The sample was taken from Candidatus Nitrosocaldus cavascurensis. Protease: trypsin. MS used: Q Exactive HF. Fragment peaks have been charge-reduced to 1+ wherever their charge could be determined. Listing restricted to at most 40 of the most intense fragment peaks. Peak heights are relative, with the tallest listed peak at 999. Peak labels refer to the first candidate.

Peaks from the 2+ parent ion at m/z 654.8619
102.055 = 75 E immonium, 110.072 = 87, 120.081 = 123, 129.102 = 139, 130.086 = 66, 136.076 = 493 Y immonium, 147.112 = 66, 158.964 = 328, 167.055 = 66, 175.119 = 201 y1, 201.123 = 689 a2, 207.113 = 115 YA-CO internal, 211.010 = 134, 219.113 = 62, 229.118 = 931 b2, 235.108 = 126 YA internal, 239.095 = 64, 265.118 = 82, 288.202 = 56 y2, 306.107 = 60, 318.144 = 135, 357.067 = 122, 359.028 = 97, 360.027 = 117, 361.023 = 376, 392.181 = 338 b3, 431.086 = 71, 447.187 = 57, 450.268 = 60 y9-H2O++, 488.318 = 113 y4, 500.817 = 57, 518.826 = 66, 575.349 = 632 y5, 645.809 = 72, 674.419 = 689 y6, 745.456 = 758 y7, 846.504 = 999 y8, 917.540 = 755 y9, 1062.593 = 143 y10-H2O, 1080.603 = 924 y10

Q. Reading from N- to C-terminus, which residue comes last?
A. R (arginine).

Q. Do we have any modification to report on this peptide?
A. No modifications to list.

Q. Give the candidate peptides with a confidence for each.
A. VEYATAVSSILR
Confidence: firm, 99%

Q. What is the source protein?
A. AAA+ ATPase domain-containing protein (NCAV_1036, A0A2K5ARD6), residues 226 to 237.

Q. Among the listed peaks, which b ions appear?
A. b2 and b3.

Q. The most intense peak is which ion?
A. The peak at m/z 846.504 is the ion y8, which here means the last 8 residues (TAVSSILR), charge 1+.

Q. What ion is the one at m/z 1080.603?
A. The peak at m/z 1080.603 is y10: the last 10 residues (YATAVSSILR), charge 1+.